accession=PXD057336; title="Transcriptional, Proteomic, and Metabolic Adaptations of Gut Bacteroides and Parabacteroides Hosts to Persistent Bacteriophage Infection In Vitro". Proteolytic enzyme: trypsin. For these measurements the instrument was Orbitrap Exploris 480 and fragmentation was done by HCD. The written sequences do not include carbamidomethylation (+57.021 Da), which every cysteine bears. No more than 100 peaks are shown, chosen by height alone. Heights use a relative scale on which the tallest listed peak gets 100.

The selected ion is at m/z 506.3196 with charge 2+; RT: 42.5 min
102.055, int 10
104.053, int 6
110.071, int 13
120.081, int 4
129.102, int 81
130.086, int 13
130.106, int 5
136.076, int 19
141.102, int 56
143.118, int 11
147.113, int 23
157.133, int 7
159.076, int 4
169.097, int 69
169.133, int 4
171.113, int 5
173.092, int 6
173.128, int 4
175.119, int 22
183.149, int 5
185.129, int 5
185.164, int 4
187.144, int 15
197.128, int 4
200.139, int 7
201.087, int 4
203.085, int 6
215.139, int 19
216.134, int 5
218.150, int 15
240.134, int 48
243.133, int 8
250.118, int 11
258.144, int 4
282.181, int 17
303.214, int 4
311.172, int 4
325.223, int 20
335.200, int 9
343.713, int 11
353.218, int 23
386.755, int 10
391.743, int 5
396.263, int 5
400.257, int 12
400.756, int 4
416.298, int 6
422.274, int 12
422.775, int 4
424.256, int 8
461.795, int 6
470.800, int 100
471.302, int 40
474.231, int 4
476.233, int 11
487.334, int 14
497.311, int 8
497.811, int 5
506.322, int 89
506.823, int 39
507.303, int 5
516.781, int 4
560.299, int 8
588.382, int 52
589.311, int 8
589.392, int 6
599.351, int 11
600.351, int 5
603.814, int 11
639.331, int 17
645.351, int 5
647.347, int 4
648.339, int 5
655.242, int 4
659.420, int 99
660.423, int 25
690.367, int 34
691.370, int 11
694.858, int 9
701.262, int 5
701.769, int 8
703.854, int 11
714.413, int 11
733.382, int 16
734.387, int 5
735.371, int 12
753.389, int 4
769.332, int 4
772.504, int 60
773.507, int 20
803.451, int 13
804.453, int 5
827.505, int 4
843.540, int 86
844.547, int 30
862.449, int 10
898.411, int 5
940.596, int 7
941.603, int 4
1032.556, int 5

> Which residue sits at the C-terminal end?
Residue: arginine (R).

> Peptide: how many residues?
10 residues in total.

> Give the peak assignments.
175.119 y1; 303.214 y2; 416.298 y3; 487.334 y4; 588.382 y5; 659.420 y6; 772.504 y7; 386.755 y7^2; 843.540 y8; 422.274 y8^2; 940.596 y9; 470.800 y9^2; 169.097 b2; 240.134 b3; 353.218 b4; 424.256 b5; 461.795 y9-18^2; 141.102 a2; 325.223 a4; 396.263 a5; 497.311 precursor-18^2; 506.322 precursor^2; 157.133 int AL-28; 173.092 int AT; 185.129 int AL; 282.181 int PAL; 422.775 y8^2 M+1; 471.302 y9^2 M+1; 497.811 precursor-18^2 M+1; 506.823 precursor^2 M+1; 660.423 y6 M+1; 773.507 y7 M+1; 844.547 y8 M+1; 941.603 y9 M+1

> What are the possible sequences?
1. APALATAIKR 99%